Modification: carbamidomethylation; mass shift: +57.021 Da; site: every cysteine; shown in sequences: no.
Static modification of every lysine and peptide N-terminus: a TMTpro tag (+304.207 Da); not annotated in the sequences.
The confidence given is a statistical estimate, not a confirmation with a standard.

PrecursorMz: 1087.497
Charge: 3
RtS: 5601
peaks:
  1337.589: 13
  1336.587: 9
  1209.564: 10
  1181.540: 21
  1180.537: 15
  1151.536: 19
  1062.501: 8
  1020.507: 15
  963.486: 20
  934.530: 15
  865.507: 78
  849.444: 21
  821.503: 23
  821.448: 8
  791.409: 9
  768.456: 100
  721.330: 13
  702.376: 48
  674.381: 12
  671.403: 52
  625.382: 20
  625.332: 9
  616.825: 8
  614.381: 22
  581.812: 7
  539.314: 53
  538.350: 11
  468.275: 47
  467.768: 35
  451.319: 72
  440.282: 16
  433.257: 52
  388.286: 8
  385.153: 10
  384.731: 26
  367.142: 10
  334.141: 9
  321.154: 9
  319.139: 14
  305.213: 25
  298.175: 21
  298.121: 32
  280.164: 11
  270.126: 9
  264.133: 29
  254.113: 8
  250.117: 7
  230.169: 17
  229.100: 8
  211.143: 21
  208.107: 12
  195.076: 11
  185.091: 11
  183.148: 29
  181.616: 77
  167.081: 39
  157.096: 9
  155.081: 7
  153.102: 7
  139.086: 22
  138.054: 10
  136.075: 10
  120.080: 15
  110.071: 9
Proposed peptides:
1) YAYFNGCSS[Phospho]PTAPLSPMS[Phospho]PPGYK, probability 0.55
2) YAYFNGCSSPTAPLS[Phospho]PMS[Phospho]PPGYK, probability 0.25
3) YAYFNGCS[Phospho]SPTAPLSPMS[Phospho]PPGYK, probability 0.10
4) YAYFNGCSSPT[Phospho]APLSPMS[Phospho]PPGYK, probability 0.10
Too few site-determining ions to place the modification firmly.
Source protein: Gap junction alpha-1 protein (GJA1, P17302)
Protein positions: 265-287
Measured neutral mass: 3259.469 Da
Peaks accounted for (best match): 768.46 (y4), 865.51 (y5), 451.32 (y1), 539.31 (b2), 671.40 (y3), 433.26 (y5 2+), 702.38 (b3), 468.28 (b1), 167.08 (int SP-H2O), 467.77 (y6-H3PO4 2+), 183.15 (int PL-CO), 384.73 (y4 2+), 305.21 (intact tag), 614.38 (y2), 1181.54 (b7 isotope), 849.44 (b4), 211.14 (int PL), 298.18 (int PLS), 963.49 (b5), 440.28 (a1), 1020.51 (b6), 1180.54 (b7), 120.08 (imm(F)), 934.53 (y6-H3PO4), 319.14 (int FNG), 1337.59 (b9-H3PO4 isotope), 674.38 (a3), 185.09 (int SP), 280.16 (int PLS-H2O), 136.08 (imm(Y)), 625.33 (y9-H3PO4 2+), 1336.59 (b9-H3PO4), 157.10 (int SP-CO), 821.45 (a4), 229.10 (int PM), 155.08 (int PG), 581.81 (y8-H3PO4 2+)

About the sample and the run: The sample originates from Homo sapiens. Recorded for this sample: strain: RPE1; material: cells; tmt mix: wild type and Cdh1 mutant, barasertib and untreated. Enzyme: trypsin. MS instrument: Orbitrap Eclipse | fragmentation: HCD.